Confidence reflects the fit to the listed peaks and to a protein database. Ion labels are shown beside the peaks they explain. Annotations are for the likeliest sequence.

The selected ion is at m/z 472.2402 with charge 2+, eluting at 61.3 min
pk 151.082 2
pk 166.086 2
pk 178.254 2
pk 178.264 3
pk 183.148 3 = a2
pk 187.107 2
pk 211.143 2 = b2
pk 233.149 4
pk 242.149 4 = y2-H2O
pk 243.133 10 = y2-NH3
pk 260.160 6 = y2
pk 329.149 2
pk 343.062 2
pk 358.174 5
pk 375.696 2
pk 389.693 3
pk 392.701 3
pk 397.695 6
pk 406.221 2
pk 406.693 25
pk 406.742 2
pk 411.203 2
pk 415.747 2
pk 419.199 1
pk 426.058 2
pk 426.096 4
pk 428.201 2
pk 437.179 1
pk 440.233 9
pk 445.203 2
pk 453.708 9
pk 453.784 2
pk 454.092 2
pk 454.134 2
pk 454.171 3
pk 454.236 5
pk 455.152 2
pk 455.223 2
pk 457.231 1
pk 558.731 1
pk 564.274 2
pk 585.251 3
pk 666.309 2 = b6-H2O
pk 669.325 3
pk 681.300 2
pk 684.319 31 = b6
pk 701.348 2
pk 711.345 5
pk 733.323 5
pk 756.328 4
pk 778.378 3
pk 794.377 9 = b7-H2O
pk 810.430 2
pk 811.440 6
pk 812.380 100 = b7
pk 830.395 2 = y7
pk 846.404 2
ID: IPSEQEQL
Est. probability: 85%
PTMs: none
Calculated monoisotopic mass: 942.4658 Da
Mass error: +0.0 ppm
Intensity explained: 52%
Bonds covered: 4 of 7
Organism: Homo sapiens
Measured neutral mass: 942.466 Da
Residues whose order the peaks leave open: S3-E6

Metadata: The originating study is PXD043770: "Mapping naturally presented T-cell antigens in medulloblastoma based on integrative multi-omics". Species: Homo sapiens. Immunopeptidomics atlas of medulloblastoma: HLA class I and class II peptides were immunoprecipitated from tumors of patients and sequenced by LC-MS/MS to find tumor-associated antigens, compared against a benign immunopeptidome database and integrated with transcriptomic and epigenetic data. Each tumor gives HLA class I and, for some, class II eluates, often with repeated injections. Sample conditions: material: brain tumor tissue; clinical group: medulloblastoma; extract: HLA class I immunoprecipitation (W6/32). Digestion protocol: none (no protease). Data were collected with CID fragmentation on Orbitrap Fusion Lumos.